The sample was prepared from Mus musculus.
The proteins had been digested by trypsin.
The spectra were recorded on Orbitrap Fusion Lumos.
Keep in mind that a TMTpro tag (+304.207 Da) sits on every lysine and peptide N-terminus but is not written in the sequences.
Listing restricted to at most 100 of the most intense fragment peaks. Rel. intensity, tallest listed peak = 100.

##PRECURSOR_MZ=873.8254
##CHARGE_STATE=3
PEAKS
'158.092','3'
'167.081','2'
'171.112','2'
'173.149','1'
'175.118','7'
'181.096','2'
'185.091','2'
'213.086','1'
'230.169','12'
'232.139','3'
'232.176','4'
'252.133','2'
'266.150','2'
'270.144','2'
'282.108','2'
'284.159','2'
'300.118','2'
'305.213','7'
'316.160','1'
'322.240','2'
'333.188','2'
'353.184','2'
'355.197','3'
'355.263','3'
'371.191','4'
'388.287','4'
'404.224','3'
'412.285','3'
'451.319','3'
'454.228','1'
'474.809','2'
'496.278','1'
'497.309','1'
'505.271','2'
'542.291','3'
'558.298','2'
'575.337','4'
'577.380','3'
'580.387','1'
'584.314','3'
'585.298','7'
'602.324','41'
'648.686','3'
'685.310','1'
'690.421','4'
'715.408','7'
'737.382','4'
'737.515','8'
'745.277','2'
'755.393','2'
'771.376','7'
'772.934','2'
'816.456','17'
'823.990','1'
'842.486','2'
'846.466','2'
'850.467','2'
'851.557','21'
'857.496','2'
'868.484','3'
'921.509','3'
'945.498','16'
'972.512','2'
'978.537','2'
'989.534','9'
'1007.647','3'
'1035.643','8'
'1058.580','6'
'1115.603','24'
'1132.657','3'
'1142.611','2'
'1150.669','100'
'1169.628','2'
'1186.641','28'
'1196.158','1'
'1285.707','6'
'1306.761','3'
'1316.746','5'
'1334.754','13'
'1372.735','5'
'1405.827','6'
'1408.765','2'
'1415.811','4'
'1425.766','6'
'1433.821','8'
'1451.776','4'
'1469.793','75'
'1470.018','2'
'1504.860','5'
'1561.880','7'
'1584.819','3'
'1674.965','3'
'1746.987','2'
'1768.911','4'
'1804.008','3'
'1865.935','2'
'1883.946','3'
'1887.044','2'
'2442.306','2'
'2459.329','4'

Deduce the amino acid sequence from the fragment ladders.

Taking the precursor at m/z 873.8254 with its charge of 3+, we get a neutral mass of 2618.454 Da.

y ladder (C-terminus first), start = water + proton (19.018):
y1 175.118: +156.100 = R
y2 232.139: +57.021 = G
y3 333.188: +101.049 = T
y4 404.224: +71.036 = A
y5 505.271: +101.047 = T
y6 602.324: +97.053 = P
y7 715.408: +113.084 = L/I
y8 816.456: +101.048 = T
y9 945.498: +129.042 = E
y10 1058.580: +113.082 = L/I
y11 1115.603: +57.023 = G
y12 1186.641: +71.038 = A
y13 1285.707: +99.066 = V
y14 1372.735: +87.028 = S
y15 1469.793: +97.058 = P
y16 1584.819: +115.026 = D
y18 1768.911: +184.092 = a gap (could be P + S, in either order)
From the end of the y ladder to the whole peptide (MH+): 850.55 = a gap (could be K(+304.21) + N, after taking off the terminal +304.21, in either order)

From the N-terminus, the b series, with one proton (1.007) as its origin:
b1 737.515: +736.508 = K(+304.21) with the terminal +304.21
b2 851.557: +114.042 = N
b4 1035.643: +184.086 = a gap (could be P + S, in either order)
b5 1150.669: +115.026 = D
b7 1334.754: +184.085 = a gap (could be P + S, in either order)
b8 1433.821: +99.067 = V
b9 1504.860: +71.039 = A
b10 1561.880: +57.020 = G
b11 1674.965: +113.085 = L/I
b12 1804.008: +129.043 = E

Putting the steps together: KN<184.086>DPSVAGLETLPTATGR. This is not a full sequence. Each L may be isoleucine.

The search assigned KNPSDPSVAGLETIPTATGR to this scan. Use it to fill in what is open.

PS weighs 184.085, for the gap of 184.086.
Its calculated mass is 2618.452 Da, and the precursor gives 2618.454.

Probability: 99%
Peak labels: 158.092 -> y1-NH3 | 167.081 -> int(PS-H2O) | 171.112 -> int(VA) | 175.118 -> y1 | 185.091 -> int(PS) | 213.086 -> int(DP) | 232.139 -> y2 | 252.133 -> int(PTA-H2O) | 266.150 -> int(PSV-H2O) | 270.144 -> int(PTA) | 282.108 -> int(PSD-H2O) | 284.159 -> int(PSV) | 300.118 -> int(PSD) | 305.213 -> tag ion | 316.160 -> y3-NH3 | 333.188 -> y3 | 355.197 -> int(PSVA) | 371.191 -> int(AGLE) | 404.224 -> y4 | 474.809 -> b3 2+ | 505.271 -> y5 | 584.314 -> y6-H2O | 585.298 -> y6-NH3 | 602.324 -> y6 | 715.408 -> y7 | 737.515 -> b1 | 772.934 -> b10-NH3 2+ | 816.456 -> y8 | 851.557 -> b2 | 945.498 -> y9 | 1007.647 -> a4 | 1035.643 -> b4 | 1058.580 -> y10 | 1115.603 -> y11 | 1132.657 -> b5-H2O | 1150.669 -> b5 | 1186.641 -> y12 | 1285.707 -> y13 | 1306.761 -> a7 | 1316.746 -> b7-H2O | 1334.754 -> b7 | 1372.735 -> y14 | 1405.827 -> a8 | 1415.811 -> b8-H2O | 1433.821 -> b8 | 1451.776 -> y15-H2O | 1469.793 -> y15 | 1504.860 -> b9 | 1561.880 -> b10 | 1584.819 -> y16 | 1674.965 -> b11 | 1768.911 -> y18 | 1804.008 -> b12 | 1865.935 -> y19-NH3 | 1887.044 -> b13-H2O